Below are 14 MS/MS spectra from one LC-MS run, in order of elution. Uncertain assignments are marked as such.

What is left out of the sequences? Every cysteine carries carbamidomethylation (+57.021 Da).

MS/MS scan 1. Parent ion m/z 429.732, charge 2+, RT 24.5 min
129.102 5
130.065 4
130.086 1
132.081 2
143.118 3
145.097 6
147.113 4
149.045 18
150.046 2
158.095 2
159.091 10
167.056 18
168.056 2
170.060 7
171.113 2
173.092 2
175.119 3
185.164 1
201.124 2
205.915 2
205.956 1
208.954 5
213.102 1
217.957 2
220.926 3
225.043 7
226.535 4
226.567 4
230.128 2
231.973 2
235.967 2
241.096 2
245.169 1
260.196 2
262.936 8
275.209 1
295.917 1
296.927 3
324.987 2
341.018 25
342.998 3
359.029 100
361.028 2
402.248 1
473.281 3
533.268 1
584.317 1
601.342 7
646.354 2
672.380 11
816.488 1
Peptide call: WAQANIR 45%; or WAQANLR 45%
Mass alone cannot separate the I and L versions.
Labelled peaks under the best match:
y1: 175.119
y3: 402.248
y4: 473.281
y5: 601.342
y6: 672.380
y5-NH3: 584.317
a2: 230.128
Imm-W: 159.091

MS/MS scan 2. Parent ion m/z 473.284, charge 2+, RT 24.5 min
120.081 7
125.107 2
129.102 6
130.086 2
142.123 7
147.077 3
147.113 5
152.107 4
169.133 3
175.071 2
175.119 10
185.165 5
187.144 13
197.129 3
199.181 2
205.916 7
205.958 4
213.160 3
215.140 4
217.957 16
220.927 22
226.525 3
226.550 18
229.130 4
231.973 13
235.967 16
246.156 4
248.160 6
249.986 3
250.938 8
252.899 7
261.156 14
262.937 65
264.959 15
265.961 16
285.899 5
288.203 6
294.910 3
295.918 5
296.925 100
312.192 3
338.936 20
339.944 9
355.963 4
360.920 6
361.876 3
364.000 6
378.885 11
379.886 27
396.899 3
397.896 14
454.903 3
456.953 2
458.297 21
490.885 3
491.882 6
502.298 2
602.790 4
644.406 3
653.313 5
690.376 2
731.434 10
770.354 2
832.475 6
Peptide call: LTSSVPITK 90%
Calculated monoisotopic mass: 944.5542 Da; Backbone bonds with an ion: 6 of 8; Order taken from the database: S4-V5, P6-I7
Labelled peaks:
y1: 147.113
y2: 248.160
y4: 458.297
y6: 644.406
y7: 731.434
y8: 832.475
b2: 215.140
y1-H2O: 129.102
y1-NH3: 130.086
b2-H2O: 197.129
a2: 187.144

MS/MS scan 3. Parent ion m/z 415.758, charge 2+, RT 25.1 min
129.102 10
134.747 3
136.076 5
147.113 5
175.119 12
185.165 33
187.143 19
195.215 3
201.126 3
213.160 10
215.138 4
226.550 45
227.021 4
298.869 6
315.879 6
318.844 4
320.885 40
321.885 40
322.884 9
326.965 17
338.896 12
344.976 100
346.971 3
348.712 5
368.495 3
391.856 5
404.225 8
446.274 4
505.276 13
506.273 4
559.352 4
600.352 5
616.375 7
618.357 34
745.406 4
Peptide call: LVLTGTAR 95%
Calculated monoisotopic mass: 829.5022 Da; Backbone bonds with an ion: 4 of 7; Order taken from the database: L1-V2, G5-A7
Labelled peaks:
y1: 175.119
y4: 404.225
y5: 505.276
y6: 618.357
b2: 213.160
y6-H2O: 600.352
a2: 185.165

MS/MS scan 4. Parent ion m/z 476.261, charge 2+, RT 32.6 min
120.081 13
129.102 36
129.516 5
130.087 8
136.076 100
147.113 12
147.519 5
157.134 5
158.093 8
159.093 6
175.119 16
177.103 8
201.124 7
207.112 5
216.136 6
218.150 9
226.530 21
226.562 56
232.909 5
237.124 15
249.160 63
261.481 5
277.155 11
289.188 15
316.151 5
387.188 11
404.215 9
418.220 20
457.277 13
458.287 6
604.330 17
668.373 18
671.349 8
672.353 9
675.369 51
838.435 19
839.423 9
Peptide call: LYASLDAAK 99%
Calculated monoisotopic mass: 950.5073 Da; Backbone bonds with an ion: 7 of 8; Order taken from the database: S4-L5
Labelled peaks:
y1: 147.113
y2: 218.150
y3: 289.188
y4: 404.215
y6: 604.330
y7: 675.369
y8: 838.435
b2: 277.155
y1-H2O: 129.102
y1-NH3: 130.087
y2-NH3: 201.124
y4-NH3: 387.188
a2: 249.160
internal-SLD: 316.151
Imm-Y: 136.076

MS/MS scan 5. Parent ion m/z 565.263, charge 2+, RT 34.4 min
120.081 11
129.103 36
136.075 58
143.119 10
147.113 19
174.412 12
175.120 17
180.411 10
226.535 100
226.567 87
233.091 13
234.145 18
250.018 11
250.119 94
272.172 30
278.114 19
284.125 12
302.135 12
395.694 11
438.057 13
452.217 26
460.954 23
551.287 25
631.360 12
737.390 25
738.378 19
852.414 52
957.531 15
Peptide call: NYDSVVSMSK 99%
Calculated monoisotopic mass: 1128.5121 Da; Backbone bonds with an ion: 6 of 9; Order taken from the database: N1-Y2, S4-V5, S7-M8
Labelled peaks:
y1: 147.113
y2: 234.145
y4: 452.217
y5: 551.287
y7: 737.390
y8: 852.414
b2: 278.114
y1-H2O: 129.103
a2: 250.119
internal-DSV-H2O: 284.125
internal-DSV: 302.135
Imm-Y: 136.075

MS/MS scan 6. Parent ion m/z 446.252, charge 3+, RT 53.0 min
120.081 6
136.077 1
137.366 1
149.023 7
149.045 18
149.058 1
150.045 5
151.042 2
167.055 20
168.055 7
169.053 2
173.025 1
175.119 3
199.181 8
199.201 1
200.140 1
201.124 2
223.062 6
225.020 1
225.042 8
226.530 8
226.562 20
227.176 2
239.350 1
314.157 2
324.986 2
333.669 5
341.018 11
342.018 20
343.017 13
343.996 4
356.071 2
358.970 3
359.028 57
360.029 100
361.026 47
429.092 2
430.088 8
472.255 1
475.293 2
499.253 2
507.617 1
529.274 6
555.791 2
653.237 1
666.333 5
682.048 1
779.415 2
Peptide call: LILSMIHGPAER 90%
Calculated monoisotopic mass: 1335.7333 Da; Backbone bonds with an ion: 7 of 11; Order taken from the database: S4-M5, P9-E11
Labelled peaks:
y1: 175.119
y4: 472.255
y5: 529.274
y6: 666.333
y6++: 333.669
y7: 779.415
y9++: 499.253
y10++: 555.791
b2: 227.176
a2: 199.181

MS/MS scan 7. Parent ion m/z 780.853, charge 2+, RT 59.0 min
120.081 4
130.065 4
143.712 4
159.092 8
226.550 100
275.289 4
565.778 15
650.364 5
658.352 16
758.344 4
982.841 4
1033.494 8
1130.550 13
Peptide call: WDEPPYDPEGSIR 90%
Calculated monoisotopic mass: 1559.6892 Da; Backbone bonds with an ion: 3 of 12; Order taken from the database: W1-E3, P5-D7, P8-R13
Labelled peaks:
y6: 658.352
y9: 1033.494
y10: 1130.550
y10++: 565.778
Imm-W: 159.092

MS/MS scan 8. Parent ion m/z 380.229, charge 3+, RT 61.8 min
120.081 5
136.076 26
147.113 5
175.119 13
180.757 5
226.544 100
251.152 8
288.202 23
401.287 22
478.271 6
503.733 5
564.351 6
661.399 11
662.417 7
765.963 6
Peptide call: NLHLPYLLR 99%
Calculated monoisotopic mass: 1137.6659 Da; Backbone bonds with an ion: 5 of 8; Order taken from the database: N1-L4
Labelled peaks:
y1: 175.119
y2: 288.202
y3: 401.287
y4: 564.351
y5: 661.399
b4: 478.271
internal-LH: 251.152
Imm-Y: 136.076

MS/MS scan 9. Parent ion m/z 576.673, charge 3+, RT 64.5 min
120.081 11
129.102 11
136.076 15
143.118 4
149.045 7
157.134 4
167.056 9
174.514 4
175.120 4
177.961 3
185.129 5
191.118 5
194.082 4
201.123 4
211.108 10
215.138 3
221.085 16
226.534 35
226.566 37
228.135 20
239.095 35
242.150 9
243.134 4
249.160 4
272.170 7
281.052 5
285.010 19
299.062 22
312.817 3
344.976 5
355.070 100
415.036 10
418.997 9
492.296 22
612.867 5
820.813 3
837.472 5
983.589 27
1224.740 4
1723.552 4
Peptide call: VQYLGALPGAIKEQLK 60%
Labelled peaks:
y9: 983.589
y9++: 492.296
y12: 1224.740
y12++: 612.867
b2: 228.135
y1-H2O: 129.102
b2-NH3: 211.108
Imm-Y: 136.076

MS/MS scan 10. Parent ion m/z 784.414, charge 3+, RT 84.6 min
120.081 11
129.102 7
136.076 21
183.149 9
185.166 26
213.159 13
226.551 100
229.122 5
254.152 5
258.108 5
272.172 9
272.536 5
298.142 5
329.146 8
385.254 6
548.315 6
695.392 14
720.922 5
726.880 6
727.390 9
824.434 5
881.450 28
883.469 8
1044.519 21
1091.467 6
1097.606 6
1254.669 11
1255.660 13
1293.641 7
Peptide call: LVAGEALKDAEPLYGEFYLPR 90%
Calculated monoisotopic mass: 2350.2209 Da; Backbone bonds with an ion: 9 of 20; Order taken from the database: L1-V2, A3-E11, P12-L13, P20-R21
Labelled peaks:
y2: 272.172
y3: 385.254
y4: 548.315
y5: 695.392
y6: 824.434
y7: 881.450
y8: 1044.519
y10: 1254.669
b2: 213.159
b14-H2O++: 726.880
b14-NH3++: 727.390
a2: 185.166
internal-AGE: 258.108
internal-AEP: 298.142
internal-AGEA: 329.146
Imm-F: 120.081
Imm-Y: 136.076

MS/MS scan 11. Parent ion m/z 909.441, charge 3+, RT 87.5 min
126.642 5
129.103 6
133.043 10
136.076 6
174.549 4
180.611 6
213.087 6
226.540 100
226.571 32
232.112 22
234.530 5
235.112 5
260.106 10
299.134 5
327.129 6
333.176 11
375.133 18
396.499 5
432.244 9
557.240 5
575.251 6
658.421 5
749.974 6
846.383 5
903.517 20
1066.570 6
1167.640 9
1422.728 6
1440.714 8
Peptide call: CVDLSICPDNLGTNTYSSALLVGEK 90%
Calculated monoisotopic mass: 2725.2939 Da; Backbone bonds with an ion: 9 of 24; Order taken from the database: C1-V2, L4-S5, I6-N14, S17-A19, G23-K25
Labelled peaks:
y3: 333.176
y4: 432.244
y6: 658.421
y9: 903.517
y10: 1066.570
y11: 1167.640
b2: 260.106
b3: 375.133
b5: 575.251
y1-H2O: 129.103
y14-NH3: 1422.728
b5-H2O: 557.240
a1: 133.043
a2: 232.112
internal-PD: 213.087
internal-PDN: 327.129
Imm-Y: 136.076

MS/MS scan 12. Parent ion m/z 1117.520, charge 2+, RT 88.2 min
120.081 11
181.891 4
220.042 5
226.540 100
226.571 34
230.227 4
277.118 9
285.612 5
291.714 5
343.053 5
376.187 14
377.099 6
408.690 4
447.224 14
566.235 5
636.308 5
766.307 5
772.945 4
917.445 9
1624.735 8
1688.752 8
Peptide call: FEVAVPELPDHIDPASYM[Oxidation]TS 60%
Labelled peaks:
y15: 1688.752
b2: 277.118
b3: 376.187
b4: 447.224
Imm-F: 120.081

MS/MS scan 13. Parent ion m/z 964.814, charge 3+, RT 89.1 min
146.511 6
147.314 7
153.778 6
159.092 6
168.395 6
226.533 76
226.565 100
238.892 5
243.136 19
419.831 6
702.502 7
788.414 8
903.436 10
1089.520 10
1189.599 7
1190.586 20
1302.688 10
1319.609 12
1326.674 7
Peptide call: LELSTRPDNYLGTIETWDEAEAQLK 90%
Calculated monoisotopic mass: 2891.4189 Da; Backbone bonds with an ion: 8 of 24; Order taken from the database: L1-E2, L3-Y10, G12-I14, E19-K25
Labelled peaks:
y7: 788.414
y8: 903.436
y9: 1089.520
y10: 1190.586
y11: 1319.609
b2: 243.136
b10: 1189.599
b11: 1302.688
Imm-W: 159.092

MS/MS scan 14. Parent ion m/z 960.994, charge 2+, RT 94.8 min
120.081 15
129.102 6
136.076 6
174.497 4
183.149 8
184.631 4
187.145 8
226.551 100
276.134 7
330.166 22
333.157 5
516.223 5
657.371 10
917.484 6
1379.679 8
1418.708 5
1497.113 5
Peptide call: TLDLVDAEIFTADEAVAK 60%
Labelled peaks:
y13: 1379.679
b3: 330.166
y1-H2O: 129.102
a2: 187.145
Imm-F: 120.081

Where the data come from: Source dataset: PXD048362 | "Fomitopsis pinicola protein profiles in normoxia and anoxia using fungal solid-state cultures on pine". The sample is from Fomitopsis pinicola. Shotgun proteomics compared the brown-rot fungus Fomitopsis pinicola grown in solid-state culture on pine wood under normoxia (air) and anoxia (nitrogen). The aim was to characterise the molecular changes, including wood-degrading enzymes, induced by each atmosphere. The protease here was trypsin. Which instrument? Orbitrap Exploris 480.